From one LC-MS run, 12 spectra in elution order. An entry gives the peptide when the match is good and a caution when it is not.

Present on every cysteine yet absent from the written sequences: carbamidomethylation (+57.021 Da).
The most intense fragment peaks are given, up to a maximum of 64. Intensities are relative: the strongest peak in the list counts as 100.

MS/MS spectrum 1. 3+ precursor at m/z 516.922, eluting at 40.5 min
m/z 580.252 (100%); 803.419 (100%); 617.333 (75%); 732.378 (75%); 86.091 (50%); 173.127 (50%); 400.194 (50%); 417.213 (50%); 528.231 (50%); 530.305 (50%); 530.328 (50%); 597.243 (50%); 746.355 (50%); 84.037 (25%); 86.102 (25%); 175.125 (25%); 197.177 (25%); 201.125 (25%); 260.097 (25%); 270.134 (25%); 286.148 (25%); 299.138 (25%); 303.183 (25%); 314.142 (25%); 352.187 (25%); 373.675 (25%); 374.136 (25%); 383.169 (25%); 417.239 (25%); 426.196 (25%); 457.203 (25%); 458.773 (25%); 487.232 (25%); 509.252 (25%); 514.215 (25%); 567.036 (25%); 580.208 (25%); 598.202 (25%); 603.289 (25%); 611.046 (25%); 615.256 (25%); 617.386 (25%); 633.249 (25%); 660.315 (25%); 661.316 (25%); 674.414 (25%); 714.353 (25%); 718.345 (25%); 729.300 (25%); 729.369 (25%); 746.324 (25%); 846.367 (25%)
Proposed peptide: MQNATSLADSLNQR
Chance of being right: 90%
Also possible: -
Matched intensity: 24%
Neutral mass: 1547.744 Da
What each peak is: 286.148 -> y2-NH3; 303.183 -> y2; 400.194 -> y3-NH3; 417.213 -> y3; 528.231 -> b5-H2O; 530.305 -> y4; 615.256 -> b6-H2O; 617.333 -> y5; 714.353 -> y6-H2O; 746.355 -> b7

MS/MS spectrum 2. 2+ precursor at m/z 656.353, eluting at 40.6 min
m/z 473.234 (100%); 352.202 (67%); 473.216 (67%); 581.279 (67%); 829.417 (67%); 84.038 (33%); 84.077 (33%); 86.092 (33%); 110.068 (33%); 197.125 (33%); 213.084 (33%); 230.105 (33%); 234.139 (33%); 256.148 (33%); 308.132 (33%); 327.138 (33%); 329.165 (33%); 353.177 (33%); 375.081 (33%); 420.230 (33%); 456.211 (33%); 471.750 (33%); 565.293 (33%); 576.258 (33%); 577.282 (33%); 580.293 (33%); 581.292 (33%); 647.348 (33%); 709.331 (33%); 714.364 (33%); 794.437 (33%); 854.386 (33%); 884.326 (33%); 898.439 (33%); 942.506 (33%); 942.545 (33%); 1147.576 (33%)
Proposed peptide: QIQLDAGIPNDK
Chance of being right: 90%
Also possible: -
Matched intensity: 33%
Neutral mass: 1310.691 Da
What each peak is: 352.202 -> b3-H2O; 353.177 -> b3-NH3; 456.211 -> y4-NH3; 471.750 -> y9^2+; 473.234 -> y4; 581.292 -> b5-NH3; 647.348 -> precursor-H2O^2+; 829.417 -> y8; 942.506 -> y9; 1147.576 -> b11-H2O

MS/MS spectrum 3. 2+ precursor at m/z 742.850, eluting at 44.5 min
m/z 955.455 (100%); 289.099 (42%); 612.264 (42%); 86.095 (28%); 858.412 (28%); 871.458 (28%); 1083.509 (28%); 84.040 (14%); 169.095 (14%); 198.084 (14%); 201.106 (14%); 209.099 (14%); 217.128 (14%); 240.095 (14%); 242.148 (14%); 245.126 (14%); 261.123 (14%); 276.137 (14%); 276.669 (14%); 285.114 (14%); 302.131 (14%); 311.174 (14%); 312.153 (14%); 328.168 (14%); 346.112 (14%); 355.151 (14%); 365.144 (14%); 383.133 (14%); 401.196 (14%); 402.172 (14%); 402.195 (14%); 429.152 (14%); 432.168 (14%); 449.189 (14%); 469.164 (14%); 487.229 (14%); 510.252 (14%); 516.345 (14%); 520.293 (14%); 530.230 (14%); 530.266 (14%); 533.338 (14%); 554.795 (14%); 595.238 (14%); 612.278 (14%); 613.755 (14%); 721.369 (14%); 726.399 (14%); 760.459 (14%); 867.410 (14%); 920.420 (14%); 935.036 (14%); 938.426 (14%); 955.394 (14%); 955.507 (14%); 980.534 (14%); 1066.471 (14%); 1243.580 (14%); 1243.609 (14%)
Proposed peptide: DAQSQAYANFNQK
Chance of being right: 90%
Also possible: -
Matched intensity: 18%
Protein match: Uncharacterized protein (A0A3G1LWV5)
Neutral mass: 1483.685 Da
What each peak is: 530.230 -> b5; 721.369 -> y6; 867.410 -> y7-NH3; 938.426 -> y8-NH3; 955.455 -> y8; 1083.509 -> y9

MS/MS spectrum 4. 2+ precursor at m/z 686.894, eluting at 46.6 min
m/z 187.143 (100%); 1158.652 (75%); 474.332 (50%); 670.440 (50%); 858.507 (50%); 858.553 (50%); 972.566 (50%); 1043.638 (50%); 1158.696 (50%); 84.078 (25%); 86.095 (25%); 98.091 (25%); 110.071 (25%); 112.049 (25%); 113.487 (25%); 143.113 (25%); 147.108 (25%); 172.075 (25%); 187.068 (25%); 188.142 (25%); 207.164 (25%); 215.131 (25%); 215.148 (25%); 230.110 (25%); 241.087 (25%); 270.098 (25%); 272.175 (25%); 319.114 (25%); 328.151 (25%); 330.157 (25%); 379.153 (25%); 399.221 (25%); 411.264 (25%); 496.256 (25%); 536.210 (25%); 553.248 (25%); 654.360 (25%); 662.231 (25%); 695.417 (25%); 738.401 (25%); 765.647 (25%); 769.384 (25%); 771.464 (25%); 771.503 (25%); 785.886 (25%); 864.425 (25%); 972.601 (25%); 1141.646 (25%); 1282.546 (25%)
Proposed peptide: TIDANSTPVTLLK
Chance of being right: 90%
Also possible: -
Matched intensity: 26%
Protein match: Large ribosomal subunit protein uL3 (rplC, P56031)
Neutral mass: 1371.773 Da
What each peak is: 86.095 -> immonium L/I; 187.143 -> a2; 411.264 -> PVTL internal; 474.332 -> y4; 670.440 -> y6; 771.503 -> y7; 972.566 -> y9; 1158.652 -> y11

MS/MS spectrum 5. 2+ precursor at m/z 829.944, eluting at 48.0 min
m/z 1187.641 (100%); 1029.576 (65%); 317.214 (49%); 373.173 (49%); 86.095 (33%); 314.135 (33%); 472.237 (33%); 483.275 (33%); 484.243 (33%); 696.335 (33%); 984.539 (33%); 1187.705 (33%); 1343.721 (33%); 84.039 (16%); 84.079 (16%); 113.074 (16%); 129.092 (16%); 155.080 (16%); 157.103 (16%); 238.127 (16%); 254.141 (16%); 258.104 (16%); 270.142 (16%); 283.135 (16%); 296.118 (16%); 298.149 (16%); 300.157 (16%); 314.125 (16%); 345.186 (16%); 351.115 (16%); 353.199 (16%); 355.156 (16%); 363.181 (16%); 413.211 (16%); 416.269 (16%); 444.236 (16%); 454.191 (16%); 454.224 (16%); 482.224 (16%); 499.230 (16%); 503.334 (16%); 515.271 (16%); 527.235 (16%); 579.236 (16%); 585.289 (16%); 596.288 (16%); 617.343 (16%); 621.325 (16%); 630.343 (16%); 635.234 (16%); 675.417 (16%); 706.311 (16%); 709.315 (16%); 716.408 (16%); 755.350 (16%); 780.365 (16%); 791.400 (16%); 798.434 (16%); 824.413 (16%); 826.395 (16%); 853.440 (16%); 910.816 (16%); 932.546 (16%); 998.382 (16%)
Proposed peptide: VGESVGSAKGIDDVIGR
Chance of being right: 60%
Also possible: -
Neutral mass: 1657.873 Da
What each peak is: 86.095 -> immonium L/I; 355.156 -> b4-H2O; 373.173 -> b4; 454.224 -> b5-H2O; 472.237 -> b5; 1187.641 -> y12

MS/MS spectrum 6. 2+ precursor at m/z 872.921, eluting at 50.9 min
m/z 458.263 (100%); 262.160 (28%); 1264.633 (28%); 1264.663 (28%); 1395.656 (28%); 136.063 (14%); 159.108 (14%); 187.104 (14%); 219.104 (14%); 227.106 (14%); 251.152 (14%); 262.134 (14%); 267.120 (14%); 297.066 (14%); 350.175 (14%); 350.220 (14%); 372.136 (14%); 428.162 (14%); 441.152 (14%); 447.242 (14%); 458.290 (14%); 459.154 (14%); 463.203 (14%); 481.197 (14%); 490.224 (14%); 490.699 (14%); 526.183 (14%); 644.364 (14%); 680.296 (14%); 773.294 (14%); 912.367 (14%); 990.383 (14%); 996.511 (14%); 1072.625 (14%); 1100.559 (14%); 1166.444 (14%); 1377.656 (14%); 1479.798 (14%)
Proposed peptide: SVYMGDSDFVSVPVDK
Chance of being right: 85%
Also possible: -
Matched intensity: 29%
Neutral mass: 1743.827 Da
What each peak is: 187.104 -> b2; 350.175 -> b3; 458.263 -> y4; 463.203 -> b4-H2O; 644.364 -> y6; 1377.656 -> y13-H2O; 1395.656 -> y13

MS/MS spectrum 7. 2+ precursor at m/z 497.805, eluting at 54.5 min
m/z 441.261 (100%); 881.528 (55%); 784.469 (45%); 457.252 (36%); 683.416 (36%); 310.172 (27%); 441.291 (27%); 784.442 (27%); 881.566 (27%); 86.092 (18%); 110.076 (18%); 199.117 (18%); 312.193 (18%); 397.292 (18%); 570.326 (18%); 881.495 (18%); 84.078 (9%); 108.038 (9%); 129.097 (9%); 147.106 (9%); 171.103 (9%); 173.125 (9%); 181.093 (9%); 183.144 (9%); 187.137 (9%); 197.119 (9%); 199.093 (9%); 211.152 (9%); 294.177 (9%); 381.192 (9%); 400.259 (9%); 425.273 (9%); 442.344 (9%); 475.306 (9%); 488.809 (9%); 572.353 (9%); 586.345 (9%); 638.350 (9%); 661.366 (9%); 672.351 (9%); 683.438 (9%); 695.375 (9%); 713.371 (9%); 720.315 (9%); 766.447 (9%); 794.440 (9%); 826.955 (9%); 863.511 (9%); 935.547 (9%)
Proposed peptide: IPTLIFYK
Chance of being right: 99%
Also possible: -
Matched intensity: 46%
Neutral mass: 993.595 Da
What each peak is: 294.177 -> b3-H2O; 310.172 -> y2; 312.193 -> b3; 425.273 -> b4; 441.261 -> y7^2+; 457.252 -> y3; 570.326 -> y4; 683.416 -> y5; 766.447 -> y6-H2O; 784.469 -> y6; 863.511 -> y7-H2O; 881.528 -> y7

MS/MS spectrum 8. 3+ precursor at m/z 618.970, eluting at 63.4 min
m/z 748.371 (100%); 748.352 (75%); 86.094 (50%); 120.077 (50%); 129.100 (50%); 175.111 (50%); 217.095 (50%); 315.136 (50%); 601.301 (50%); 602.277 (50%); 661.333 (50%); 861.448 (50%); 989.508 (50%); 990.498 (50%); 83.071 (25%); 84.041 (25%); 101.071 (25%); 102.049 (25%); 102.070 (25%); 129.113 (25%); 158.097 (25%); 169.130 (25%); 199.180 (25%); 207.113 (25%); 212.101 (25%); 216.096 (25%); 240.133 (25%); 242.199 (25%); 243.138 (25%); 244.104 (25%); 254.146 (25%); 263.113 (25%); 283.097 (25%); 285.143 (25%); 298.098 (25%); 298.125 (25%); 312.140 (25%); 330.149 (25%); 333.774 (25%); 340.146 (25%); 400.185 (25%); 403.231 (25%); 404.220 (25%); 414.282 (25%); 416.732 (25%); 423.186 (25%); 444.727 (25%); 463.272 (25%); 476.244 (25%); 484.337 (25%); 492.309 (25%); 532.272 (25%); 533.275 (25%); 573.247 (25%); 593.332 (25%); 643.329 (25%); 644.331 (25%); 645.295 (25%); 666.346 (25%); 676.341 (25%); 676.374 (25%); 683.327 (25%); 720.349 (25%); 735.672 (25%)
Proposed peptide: GVNEAFFTQLSEEVER
Chance of being right: 90%
Also possible: -
Matched intensity: 19%
Protein match: Uncharacterized protein HP_1531 (HP_1531, P64665)
Neutral mass: 1853.888 Da
What each peak is: 86.094 -> immonium L/I; 101.071 -> immonium Q; 129.100 -> a2; 400.185 -> b4; 403.231 -> y3; 532.272 -> y4; 748.352 -> y6; 861.448 -> y7; 989.508 -> y8

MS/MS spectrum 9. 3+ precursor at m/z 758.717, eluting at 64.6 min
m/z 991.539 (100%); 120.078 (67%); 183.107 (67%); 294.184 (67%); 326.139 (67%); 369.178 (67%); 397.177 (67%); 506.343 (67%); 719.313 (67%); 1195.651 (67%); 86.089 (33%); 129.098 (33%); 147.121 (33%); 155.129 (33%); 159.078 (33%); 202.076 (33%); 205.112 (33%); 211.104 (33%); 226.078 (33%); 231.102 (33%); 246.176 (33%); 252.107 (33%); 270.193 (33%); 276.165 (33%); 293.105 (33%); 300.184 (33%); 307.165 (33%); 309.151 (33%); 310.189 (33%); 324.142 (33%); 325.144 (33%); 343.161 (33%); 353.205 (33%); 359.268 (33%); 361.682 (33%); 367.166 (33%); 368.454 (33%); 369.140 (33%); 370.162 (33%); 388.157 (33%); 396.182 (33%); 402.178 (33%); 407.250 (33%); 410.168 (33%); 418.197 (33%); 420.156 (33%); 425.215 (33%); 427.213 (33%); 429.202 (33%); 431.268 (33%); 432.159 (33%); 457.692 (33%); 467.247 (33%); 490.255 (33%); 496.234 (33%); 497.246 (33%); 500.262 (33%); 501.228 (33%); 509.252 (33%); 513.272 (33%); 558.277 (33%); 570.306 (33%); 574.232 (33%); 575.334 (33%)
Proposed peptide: QVDAVMSNSFGFGGTNGVVIFK
Chance of being right: 90%
Also possible: -
Matched intensity: 28%
Neutral mass: 2273.129 Da
What each peak is: 120.078 -> immonium F; 211.104 -> b2-NH3; 294.184 -> y2; 326.139 -> b3-NH3; 343.161 -> b3; 396.182 -> b4-H2O; 397.177 -> b4-NH3; 420.156 -> MSNS internal; 496.234 -> b5-NH3; 506.343 -> y4; 513.272 -> b5; 991.539 -> y10; 1195.651 -> y12

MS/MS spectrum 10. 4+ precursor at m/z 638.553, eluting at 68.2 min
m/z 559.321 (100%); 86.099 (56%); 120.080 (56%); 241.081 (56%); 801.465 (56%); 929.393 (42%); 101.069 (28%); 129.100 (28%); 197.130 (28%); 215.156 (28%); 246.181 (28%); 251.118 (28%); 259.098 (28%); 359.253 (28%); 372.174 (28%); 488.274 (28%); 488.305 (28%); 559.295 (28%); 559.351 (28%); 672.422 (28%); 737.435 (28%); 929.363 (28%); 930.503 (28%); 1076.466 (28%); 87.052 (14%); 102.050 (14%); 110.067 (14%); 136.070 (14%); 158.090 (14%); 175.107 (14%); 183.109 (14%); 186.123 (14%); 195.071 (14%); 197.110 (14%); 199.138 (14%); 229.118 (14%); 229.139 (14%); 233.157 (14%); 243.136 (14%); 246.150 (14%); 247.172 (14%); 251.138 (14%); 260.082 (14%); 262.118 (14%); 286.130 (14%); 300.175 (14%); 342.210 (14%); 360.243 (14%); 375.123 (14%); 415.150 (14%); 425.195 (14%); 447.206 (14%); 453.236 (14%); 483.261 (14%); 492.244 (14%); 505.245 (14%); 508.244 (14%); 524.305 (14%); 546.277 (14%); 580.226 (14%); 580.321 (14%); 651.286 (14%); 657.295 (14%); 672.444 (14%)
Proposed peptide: MFDSRYEFSSEELEEIAEIAR
Chance of being right: 90%
Also possible: -
Matched intensity: 31%
Protein match: Oxygen-insensitive NADPH nitroreductase (rdxA, A0A1B4Z354)
Neutral mass: 2550.183 Da
What each peak is: 86.099 -> immonium L/I; 120.080 -> immonium F; 158.090 -> y1-NH3; 251.118 -> a2; 342.210 -> y3-NH3; 559.321 -> y5; 672.422 -> y6; 801.465 -> y7; 929.393 -> b7; 930.503 -> y8; 1076.466 -> b8

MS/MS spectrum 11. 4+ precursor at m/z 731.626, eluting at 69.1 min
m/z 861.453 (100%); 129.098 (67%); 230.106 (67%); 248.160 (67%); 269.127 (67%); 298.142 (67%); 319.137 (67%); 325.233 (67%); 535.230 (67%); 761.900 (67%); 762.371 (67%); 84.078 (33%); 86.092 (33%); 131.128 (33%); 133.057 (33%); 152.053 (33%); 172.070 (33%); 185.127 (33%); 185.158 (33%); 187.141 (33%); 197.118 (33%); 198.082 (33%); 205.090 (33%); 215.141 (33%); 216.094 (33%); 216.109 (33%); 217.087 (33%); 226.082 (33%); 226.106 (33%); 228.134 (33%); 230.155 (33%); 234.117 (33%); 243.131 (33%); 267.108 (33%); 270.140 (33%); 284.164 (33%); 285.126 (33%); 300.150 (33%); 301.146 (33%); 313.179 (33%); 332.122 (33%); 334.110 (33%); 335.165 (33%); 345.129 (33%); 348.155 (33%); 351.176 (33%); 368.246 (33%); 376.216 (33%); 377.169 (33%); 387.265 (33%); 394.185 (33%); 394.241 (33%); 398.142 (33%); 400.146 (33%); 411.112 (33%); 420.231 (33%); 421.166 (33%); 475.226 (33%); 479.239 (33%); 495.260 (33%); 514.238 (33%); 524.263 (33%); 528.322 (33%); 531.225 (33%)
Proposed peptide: SQDSLKTLLEGASASMDSLKVNLGDDTK
Chance of being right: 60%
Also possible: -
Neutral mass: 2922.475 Da
What each peak is: 198.082 -> b2-H2O; 216.094 -> b2; 248.160 -> y2; 400.146 -> b4-H2O; 479.239 -> y13^3+; 495.260 -> y9^2+; 535.230 -> y5; 762.371 -> y7

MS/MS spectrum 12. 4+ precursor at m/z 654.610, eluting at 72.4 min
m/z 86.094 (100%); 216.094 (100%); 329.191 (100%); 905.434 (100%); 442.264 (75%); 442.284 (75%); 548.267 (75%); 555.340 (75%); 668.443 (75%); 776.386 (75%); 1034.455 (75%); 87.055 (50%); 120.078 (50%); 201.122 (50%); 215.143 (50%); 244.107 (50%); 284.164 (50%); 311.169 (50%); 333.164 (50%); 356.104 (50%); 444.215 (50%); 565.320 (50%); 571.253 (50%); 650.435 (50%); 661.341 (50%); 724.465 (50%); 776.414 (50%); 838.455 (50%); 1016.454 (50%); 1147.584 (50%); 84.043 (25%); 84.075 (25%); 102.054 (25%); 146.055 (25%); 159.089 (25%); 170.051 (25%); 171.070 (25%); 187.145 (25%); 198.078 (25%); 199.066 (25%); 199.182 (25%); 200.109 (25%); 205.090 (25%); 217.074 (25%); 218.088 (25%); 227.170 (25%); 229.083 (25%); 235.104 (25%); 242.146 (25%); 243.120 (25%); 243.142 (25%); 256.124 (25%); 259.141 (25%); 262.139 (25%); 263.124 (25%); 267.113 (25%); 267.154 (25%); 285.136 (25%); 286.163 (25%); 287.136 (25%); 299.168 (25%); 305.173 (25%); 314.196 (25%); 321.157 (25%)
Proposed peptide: NTILILTSNVASGALLEENLSEADK
Chance of being right: 90%
Also possible: -
Matched intensity: 38%
Neutral mass: 2614.411 Da
What each peak is: 84.043 -> immonium E-H2O; 86.094 -> immonium L/I; 87.055 -> a1; 102.054 -> immonium E; 216.094 -> b2; 262.139 -> y2; 287.136 -> ASGA internal; 311.169 -> b3-H2O; 442.264 -> b4; 444.215 -> y4-H2O; 555.340 -> b5; 650.435 -> b6-H2O; 668.443 -> b6; 776.386 -> y7; 905.434 -> y8; 1016.454 -> y9-H2O; 1034.455 -> y9

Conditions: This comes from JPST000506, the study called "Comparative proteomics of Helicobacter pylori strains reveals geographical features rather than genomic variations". The sample: organism: Helicobacter pylori. Digest: trypsin.